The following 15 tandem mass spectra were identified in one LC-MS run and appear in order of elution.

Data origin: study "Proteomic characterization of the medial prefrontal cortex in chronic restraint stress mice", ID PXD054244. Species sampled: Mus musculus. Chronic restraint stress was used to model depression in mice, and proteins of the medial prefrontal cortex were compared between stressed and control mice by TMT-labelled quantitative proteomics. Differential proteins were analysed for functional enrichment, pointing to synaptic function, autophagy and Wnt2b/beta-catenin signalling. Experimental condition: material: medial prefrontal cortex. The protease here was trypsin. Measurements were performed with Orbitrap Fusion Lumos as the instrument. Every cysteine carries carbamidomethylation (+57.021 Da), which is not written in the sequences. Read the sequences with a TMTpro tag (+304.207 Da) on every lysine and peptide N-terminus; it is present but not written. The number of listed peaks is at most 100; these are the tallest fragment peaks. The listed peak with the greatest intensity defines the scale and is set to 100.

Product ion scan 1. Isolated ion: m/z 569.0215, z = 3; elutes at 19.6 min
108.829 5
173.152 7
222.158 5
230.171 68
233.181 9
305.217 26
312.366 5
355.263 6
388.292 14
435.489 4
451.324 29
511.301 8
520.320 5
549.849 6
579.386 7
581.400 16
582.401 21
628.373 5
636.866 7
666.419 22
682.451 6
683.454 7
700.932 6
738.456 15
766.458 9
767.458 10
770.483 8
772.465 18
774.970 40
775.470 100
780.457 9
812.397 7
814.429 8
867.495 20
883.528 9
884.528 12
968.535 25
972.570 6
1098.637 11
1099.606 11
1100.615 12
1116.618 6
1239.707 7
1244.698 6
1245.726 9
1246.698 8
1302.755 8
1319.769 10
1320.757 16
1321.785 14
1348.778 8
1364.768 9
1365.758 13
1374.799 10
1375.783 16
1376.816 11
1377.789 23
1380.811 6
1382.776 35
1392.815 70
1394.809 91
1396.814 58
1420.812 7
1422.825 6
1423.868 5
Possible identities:
  KTSNSQK (fairly high)
Elemental formula: C55[13C]21H132N14[15N]6O22
From protein: non-specific serine/threonine protein kinase (Pak1, G5E884)
Location: 135-141
Protein's organism: Mus musculus
What each peak is: y1+ = 451.324, intact tag = 305.217, y6+ = 968.535, y3+ = 666.419, y5+ = 867.495, y4+ = 780.457, y2+ = 579.386, b4++ = 520.320

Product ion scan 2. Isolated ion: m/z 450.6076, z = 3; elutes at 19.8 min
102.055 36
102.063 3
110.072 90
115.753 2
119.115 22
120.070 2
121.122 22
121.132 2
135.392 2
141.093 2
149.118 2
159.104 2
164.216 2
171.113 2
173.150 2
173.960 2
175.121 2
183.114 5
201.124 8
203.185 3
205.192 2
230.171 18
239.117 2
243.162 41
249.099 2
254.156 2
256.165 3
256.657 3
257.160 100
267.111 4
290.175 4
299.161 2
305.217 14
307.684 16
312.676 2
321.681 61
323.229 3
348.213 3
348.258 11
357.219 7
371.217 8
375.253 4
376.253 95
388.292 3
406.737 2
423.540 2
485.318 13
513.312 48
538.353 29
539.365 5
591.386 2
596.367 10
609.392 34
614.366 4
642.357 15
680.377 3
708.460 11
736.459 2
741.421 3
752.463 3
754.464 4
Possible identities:
  AHEVASK (fairly high)
Elemental formula: C47[13C]14H102N12[15N]4O17
What each peak is: b2++ = 257.160, b1+ = 376.253, immonium H = 110.072, b3++ = 321.681, b2+ = 513.312, immonium E = 102.055, y3+ = 609.392, y2+ = 538.353, b3+ = 642.357, intact tag = 305.217, a2+ = 485.318, a1+ = 348.258, y4+ = 708.460, b4++ = 371.217, a3+ = 614.366, internal-HE = 267.111, b4+ = 741.421, b5++ = 406.737, internal-HE-H2O = 249.099, internal-VA = 171.113, b3-H2O++ = 312.676, y3-H2O+ = 591.386, internal-HE-CO = 239.117

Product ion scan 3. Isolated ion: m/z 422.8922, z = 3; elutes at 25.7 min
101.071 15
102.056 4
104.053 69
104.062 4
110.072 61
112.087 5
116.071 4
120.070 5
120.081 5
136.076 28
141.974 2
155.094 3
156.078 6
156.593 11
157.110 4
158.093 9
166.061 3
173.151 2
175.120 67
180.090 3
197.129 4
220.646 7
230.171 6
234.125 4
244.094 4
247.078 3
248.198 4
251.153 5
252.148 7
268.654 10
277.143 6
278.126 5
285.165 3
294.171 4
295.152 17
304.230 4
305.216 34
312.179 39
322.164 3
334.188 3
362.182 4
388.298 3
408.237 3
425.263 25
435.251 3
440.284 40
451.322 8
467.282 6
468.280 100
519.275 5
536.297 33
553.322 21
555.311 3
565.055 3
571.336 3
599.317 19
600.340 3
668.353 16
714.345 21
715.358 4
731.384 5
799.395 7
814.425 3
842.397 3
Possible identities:
  YMDQLHR (high)
Elemental formula: C49[13C]7H88N14[15N]2O15S
From protein: Ubiquitin carboxyl-terminal hydrolase 12 (Usp12, Q9D9M2)
Location: 264-270
Protein's organism: Mus musculus
What each peak is: b1+ = 468.280, immonium M = 104.053, y1+ = 175.120, immonium H = 110.072, a1+ = 440.284, y2+ = 312.179, intact tag = 305.216, y4-NH3+ = 536.297, immonium Y = 136.076, y3+ = 425.263, b3+ = 714.345, y4+ = 553.322, b2+ = 599.317, y2-NH3+ = 295.152, y5+ = 668.353, immonium Q = 101.071, y2++ = 156.593, y4-NH3++ = 268.654, y1-NH3+ = 158.093, y6+ = 799.395, internal-LH = 251.153, immonium R-NH3 = 112.087, internal-DQ = 244.094, y1-H2O+ = 157.110, y2-H2O+ = 294.171, y3-NH3+ = 408.237, internal-MD = 247.078, b4+ = 842.397

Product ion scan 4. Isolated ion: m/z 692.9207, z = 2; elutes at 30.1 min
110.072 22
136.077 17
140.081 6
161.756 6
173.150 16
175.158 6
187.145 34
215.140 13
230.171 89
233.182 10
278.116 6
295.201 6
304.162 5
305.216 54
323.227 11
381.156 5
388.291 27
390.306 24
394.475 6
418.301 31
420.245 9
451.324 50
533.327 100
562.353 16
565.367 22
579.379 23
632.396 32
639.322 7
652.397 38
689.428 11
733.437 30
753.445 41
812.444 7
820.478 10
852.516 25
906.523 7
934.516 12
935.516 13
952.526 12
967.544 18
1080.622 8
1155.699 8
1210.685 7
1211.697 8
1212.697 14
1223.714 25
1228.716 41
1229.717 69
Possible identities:
  LDVTSNK (high)
Elemental formula: C48[13C]14H107N11[15N]4O19
From protein: Leucine-rich repeat and fibronectin type-III domain-containing protein 5 (Lrfn5, Q8BXA0)
Location: 200-206
Protein's organism: Mus musculus
What each peak is: b2+ = 533.327, intact tag = 305.216, y1+ = 451.324, y4+ = 753.445, y3+ = 652.397, b3+ = 632.396, b1+ = 418.301, b4+ = 733.437, y5+ = 852.516, a1+ = 390.306, y2+ = 565.367, y6+ = 967.544, b6+ isotope = 935.516, b6+ = 934.516, b5+ = 820.478, a6+ = 906.523

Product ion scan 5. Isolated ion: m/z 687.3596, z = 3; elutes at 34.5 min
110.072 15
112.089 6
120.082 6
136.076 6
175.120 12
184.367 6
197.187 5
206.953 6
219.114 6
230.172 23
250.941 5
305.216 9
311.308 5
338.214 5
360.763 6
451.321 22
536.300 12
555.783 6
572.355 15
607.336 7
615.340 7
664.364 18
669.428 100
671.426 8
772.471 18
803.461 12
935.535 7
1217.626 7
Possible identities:
  SSGAGSTSDAYTVIQVGR (fairly high)
Elemental formula: C80[13C]7H143N23[15N]2O32
From protein: Rab11 family-interacting protein 5 (Rab11fip5, Q8R361)
Location: 35-52
Protein's organism: Mus musculus
What each peak is: b5+ = 664.364, y7+ = 772.471, y5+ = 572.355, y1+ = 175.120, b3+ = 536.300, intact tag = 305.216, y6+ = 671.426, y8+ = 935.535, b4+ = 607.336, immonium Y = 136.076

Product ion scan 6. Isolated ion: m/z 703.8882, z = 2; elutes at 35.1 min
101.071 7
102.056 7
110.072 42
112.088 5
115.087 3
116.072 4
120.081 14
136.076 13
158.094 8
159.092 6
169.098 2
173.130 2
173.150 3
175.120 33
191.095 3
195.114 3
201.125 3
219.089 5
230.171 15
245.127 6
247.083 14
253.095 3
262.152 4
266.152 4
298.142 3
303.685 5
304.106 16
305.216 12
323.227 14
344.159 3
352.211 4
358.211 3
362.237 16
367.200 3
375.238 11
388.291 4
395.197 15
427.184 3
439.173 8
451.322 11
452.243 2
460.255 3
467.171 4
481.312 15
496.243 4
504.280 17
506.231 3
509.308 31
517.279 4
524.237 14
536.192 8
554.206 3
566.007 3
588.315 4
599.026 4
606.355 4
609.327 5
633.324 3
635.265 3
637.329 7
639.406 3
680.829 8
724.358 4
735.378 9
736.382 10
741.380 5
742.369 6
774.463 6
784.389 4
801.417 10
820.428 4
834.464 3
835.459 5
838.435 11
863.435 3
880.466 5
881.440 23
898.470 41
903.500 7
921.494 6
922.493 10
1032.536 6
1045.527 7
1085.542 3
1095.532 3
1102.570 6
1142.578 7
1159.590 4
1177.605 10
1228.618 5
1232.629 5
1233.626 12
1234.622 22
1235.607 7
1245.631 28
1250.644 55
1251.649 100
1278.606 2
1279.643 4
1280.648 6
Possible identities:
  GFPPAEELSR (high)
Elemental formula: C57[13C]7H100N14[15N]2O19
From protein: Small G protein signaling modulator 1 (Sgsm1, Q8BPQ7)
Location: 80-89
Protein's organism: Mus musculus
What each peak is: y8+ = 898.470, y1+ = 175.120, b2+ = 509.308, y8-NH3+ = 881.440, y4+ = 504.280, b1+ = 362.237, internal-PPAE = 395.197, a2+ = 481.312, internal-PPAEE = 524.237, immonium F = 120.081, intact tag = 305.216, y3+ = 375.238, y7+ = 801.417, y1-NH3+ = 158.094, b6+ = 903.500, immonium E = 102.056, y9+ = 1045.527, b5+ = 774.463, b7+ = 1032.536, y2-NH3+ = 245.127, immonium R-NH3 = 112.088, y8-H2O+ = 880.466, internal-PPA = 266.152, b3+ = 606.355, y2+ = 262.152, y7-NH3+ = 784.389, internal-PAE = 298.142, y3-NH3+ = 358.211, internal-PAEE = 427.184, y5+ = 633.324

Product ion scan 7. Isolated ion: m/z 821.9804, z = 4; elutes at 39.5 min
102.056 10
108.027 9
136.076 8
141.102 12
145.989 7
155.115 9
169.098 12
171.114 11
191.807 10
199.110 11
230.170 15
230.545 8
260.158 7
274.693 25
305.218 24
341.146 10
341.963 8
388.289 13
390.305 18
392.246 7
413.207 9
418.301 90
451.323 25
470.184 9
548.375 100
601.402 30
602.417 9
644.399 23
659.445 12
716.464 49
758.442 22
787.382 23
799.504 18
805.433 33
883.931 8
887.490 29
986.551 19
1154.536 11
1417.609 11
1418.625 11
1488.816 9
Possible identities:
  IPENEVPTPAKPVTDLTSAPAPK (fairly high)
Elemental formula: C130[13C]21H249N29[15N]6O44
From protein: Intersectin-1 (Itsn1, Q9Z0R4)
Location: 797-819
Protein's organism: Mus musculus
What each peak is: y2+ = 548.375, b1+ = 418.301, y4+ = 716.464, y3-H2O+ = 601.402, b5+ = 887.490, y2++ = 274.693, y1+ = 451.323, intact tag = 305.218, b3+ = 644.399, b4+ = 758.442, b6+ = 986.551, internal-PTPAK = 799.504, a1+ = 390.305, internal-PA = 169.098, internal-PA-CO = 141.102, internal-PT-CO = 171.114, internal-PT = 199.110, internal-PEN = 341.146, immonium E = 102.056, internal-PVTD = 413.207

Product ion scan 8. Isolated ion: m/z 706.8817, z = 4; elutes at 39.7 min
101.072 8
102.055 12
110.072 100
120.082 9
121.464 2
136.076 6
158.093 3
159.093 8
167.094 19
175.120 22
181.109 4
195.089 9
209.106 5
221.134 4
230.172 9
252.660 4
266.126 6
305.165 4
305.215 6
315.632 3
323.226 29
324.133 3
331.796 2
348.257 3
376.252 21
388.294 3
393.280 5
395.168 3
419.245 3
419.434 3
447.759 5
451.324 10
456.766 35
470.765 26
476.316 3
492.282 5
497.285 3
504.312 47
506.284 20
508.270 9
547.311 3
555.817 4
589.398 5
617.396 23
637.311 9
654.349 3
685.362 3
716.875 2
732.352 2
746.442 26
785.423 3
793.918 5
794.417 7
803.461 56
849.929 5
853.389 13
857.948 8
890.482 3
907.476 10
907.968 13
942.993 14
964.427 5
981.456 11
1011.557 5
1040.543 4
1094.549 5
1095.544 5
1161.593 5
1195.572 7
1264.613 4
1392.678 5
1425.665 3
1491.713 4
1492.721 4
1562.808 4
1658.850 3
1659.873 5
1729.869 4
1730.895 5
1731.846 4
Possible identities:
  AQELQHPEFARAGQQAGLQVWR (fairly high)
Elemental formula: C119[13C]7H195N37[15N]2O35
From protein: Scinderin (Scin, Q60604)
Location: 2-23
Protein's organism: Mus musculus
What each peak is: immonium H = 110.072, b2+ = 504.312, b4+ = 746.442, y1+ = 175.120, b1+ = 376.252, b6++ = 506.284, immonium E = 102.055, y16++ = 907.476, immonium F = 120.082, immonium W = 159.093, immonium Q = 101.072, y14++ = 794.417, intact tag = 305.215, b6+ = 1011.557, b6-H2O++ = 497.285, a1+ = 348.257, a2+ = 476.316, y1-NH3+ = 158.093

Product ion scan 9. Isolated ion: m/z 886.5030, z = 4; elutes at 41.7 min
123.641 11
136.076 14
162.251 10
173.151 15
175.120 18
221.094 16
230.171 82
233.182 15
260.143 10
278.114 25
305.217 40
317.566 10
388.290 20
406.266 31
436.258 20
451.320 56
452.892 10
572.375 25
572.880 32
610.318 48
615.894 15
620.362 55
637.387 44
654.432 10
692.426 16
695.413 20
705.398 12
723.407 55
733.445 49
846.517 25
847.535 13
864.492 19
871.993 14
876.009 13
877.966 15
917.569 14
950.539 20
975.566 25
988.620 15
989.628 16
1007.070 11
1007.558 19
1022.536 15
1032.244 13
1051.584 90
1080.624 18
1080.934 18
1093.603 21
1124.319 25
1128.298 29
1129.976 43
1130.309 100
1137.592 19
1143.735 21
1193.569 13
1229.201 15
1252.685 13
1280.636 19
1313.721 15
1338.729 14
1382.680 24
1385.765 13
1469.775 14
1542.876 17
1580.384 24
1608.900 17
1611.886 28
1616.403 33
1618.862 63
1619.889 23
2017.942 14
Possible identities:
  TVDLLAGLGAERPETANTAQSPYKK (fairly high)
Elemental formula: C138[13C]21H263N35[15N]6O48
From protein: Trafficking protein particle complex subunit 10 (Trappc10, Q3TLI0)
Location: 419-443
Protein's organism: Mus musculus
What each peak is: y1+ = 451.320, b3+ = 620.362, b4+ = 733.445, intact tag = 305.217, y4++ isotope = 572.880, b1+ = 406.266, y4++ = 572.375, b5+ = 846.517, y4+ = 1143.735, y19++ = 1313.721, y5++ = 615.894, b6+ = 917.569, immonium Y = 136.076, b17++ = 1007.070

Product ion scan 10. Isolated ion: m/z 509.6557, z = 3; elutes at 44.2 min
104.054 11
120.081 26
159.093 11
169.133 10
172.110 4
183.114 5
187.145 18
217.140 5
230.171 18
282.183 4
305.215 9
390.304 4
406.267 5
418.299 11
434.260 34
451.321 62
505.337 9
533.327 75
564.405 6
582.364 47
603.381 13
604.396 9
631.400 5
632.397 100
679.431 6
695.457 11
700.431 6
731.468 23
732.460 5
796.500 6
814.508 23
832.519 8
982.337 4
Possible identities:
  EVVVTLMK (high)
Elemental formula: C57[13C]14H125N11[15N]4O18S
From protein: Intermembrane lipid transfer protein VPS13C (Vps13c, Q8BX70)
Location: 1431-1438
Protein's organism: Mus musculus
What each peak is: b3+ = 632.397, b2+ = 533.327, y1+ = 451.321, y2+ = 582.364, b1+ = 434.260, b4+ = 731.468, b5-H2O+ = 814.508, y3+ = 695.457, immonium M = 104.054, a2+ = 505.337, a3+ = 604.396, intact tag = 305.215, b5+ = 832.519, y4+ = 796.500, a1+ = 406.267

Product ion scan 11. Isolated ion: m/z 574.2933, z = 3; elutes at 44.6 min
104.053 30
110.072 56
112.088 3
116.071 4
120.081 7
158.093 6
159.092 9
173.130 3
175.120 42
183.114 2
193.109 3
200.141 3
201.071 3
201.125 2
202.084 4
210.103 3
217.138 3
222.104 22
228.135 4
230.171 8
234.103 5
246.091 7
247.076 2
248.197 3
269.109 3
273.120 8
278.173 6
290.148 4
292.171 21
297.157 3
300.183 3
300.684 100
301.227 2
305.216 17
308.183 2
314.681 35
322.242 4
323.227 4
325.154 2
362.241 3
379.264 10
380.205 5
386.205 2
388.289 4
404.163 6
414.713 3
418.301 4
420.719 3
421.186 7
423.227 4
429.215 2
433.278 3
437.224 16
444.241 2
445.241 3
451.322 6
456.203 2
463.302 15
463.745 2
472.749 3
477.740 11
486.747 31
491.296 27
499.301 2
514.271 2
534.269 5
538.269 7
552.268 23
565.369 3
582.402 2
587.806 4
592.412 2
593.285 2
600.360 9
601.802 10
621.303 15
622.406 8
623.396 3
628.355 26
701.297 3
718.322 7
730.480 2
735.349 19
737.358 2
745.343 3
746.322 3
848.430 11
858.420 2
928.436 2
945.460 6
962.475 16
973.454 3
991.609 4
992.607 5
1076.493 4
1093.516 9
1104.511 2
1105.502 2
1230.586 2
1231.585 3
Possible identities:
  WHMNLNSLMDR (high)
Elemental formula: C68[13C]7H118N20[15N]2O20S2
From protein: Endonuclease domain-containing 1 protein (Endod1, Q8C522)
Location: 174-184
Protein's organism: Mus musculus
What each peak is: immonium H = 110.072, y1+ = 175.120, b2++ = 314.681, immonium M = 104.053, b1+ = 491.296, b2+ = 628.355, y6+ = 735.349, intact tag = 305.216, y8+ = 962.475, b4++ = 437.224, y5+ = 621.303, a1+ = 463.302, y7+ = 848.430, y9+ = 1093.516, a2+ = 600.360, immonium W = 159.092, y2-NH3+ = 273.120, y3+ = 421.186, y6-NH3+ = 718.322, internal-MN = 246.091, y1-NH3+ = 158.093, y3-NH3+ = 404.163, b3++ = 380.205, y4+ = 534.269, internal-NS = 202.084, y2+ = 290.148, y9-NH3+ = 1076.493, internal-NL = 228.135, internal-HM = 269.109, internal-SL-CO = 173.130, internal-NL-CO = 200.141, immonium R-NH3 = 112.088, y10+ isotope = 1231.585, y10+ = 1230.586, internal-SL-H2O = 183.114, internal-MD = 247.076, internal-SL = 201.125

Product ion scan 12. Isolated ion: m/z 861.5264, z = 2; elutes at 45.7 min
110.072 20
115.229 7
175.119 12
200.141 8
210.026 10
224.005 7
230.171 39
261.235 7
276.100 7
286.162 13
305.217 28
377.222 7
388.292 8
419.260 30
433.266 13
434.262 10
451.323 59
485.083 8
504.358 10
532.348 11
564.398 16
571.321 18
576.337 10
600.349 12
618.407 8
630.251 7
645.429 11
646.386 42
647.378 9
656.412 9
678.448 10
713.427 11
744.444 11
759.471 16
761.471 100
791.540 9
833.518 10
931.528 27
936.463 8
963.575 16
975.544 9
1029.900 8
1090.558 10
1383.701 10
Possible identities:
  NINIGDLNIK (high)
Elemental formula: C64[13C]14H134N16[15N]4O22
From protein: AP-3 complex subunit sigma-2 (Ap3s2, Q8BSZ2)
Location: 176-185
Protein's organism: Mus musculus
What each peak is: y1+ = 451.323, b3+ = 646.386, b1+ = 419.260, intact tag = 305.217, b6+ = 931.528, y6+ = 963.575, y2+ = 564.398, b4+ = 759.471, b2+ = 532.348, y3+ = 678.448, y4+ = 791.540

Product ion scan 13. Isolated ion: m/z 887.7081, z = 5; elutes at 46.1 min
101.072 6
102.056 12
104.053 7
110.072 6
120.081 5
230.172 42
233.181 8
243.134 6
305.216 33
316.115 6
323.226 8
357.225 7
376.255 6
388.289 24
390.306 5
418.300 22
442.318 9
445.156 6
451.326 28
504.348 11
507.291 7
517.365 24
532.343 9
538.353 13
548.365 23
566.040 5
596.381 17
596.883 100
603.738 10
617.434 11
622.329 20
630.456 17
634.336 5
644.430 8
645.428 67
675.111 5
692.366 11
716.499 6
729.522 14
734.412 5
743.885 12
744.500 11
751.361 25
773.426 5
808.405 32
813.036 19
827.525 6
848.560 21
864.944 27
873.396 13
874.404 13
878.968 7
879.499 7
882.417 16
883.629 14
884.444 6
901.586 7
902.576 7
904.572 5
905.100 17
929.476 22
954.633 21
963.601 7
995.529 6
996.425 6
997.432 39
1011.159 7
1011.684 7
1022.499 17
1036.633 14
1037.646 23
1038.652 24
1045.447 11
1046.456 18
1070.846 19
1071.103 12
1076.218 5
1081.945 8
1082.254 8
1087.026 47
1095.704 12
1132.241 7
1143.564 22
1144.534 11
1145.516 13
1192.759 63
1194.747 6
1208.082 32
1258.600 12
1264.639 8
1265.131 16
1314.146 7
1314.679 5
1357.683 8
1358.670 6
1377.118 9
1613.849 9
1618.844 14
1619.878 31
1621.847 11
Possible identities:
  AMDEMNGKEIEGEEIEIVLAKPPDKK (high)
Elemental formula: C165[13C]35H334N36[15N]10O59S2
From protein: Heterogeneous nuclear ribonucleoprotein Q (Hnrnpr, Q8VHM5)
Location: 390-415
Protein's organism: Mus musculus
What each peak is: y5++ = 596.883, y5+ = 1192.759, intact tag = 305.216, y1+ = 451.326, b4+ = 751.361, y4++ = 548.365, y7++ = 848.560, y9++ = 954.633, b3+ = 622.329, y6++ = 813.036, y8++ = 905.100, b5+ = 882.417, y2+ = 883.629, y4+ = 1095.704, immonium E = 102.056, internal-LAK = 617.434, y8+++ = 603.738, y2++ = 442.318, y10++ = 1011.159, y12++ = 1132.241, b2+ = 507.291, immonium M = 104.053, internal-EGE = 316.115, b1+ = 376.255, y7+++ = 566.040

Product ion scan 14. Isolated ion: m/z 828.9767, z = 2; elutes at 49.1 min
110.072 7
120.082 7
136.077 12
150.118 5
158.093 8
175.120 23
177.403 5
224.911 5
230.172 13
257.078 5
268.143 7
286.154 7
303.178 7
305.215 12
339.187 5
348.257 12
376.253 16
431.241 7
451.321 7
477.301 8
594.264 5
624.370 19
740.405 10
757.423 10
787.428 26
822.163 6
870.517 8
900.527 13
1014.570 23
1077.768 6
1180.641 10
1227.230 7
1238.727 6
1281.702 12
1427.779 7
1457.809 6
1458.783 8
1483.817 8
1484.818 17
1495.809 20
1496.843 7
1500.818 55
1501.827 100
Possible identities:
  ATFYLNVLQQR (high)
Elemental formula: C70[13C]7H122N18[15N]2O20
From protein: Coatomer subunit gamma-2 (Copg2, Q9QXK3)
Location: 528-538
Protein's organism: Mus musculus
What each peak is: b4+ = 787.428, y1+ = 175.120, b6+ = 1014.570, b3+ = 624.370, b1+ = 376.253, b5+ = 900.527, a1+ = 348.257, intact tag = 305.215, y10+ = 1281.702, immonium Y = 136.077, y9+ = 1180.641, y6-NH3+ = 740.405, y6+ = 757.423, b2+ = 477.301, y7+ = 870.517, y1-NH3+ = 158.093, y2-NH3+ = 286.154, immonium F = 120.082, y3+ = 431.241, y2+ = 303.178

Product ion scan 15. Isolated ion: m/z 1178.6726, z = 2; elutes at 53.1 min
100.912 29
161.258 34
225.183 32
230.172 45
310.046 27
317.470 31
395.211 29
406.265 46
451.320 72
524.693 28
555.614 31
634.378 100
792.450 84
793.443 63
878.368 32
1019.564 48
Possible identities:
  TIDISNLYIGGLPEDK (fairly high)
Elemental formula: C94[13C]14H176N20[15N]4O33
From protein: Laminin subunit alpha-1 (Lama1, P19137)
Location: 2623-2638
Protein's organism: Mus musculus
What each peak is: b3+ = 634.378, y4+ = 792.450, y1+ = 451.320, y7+ = 1019.564, b1+ = 406.265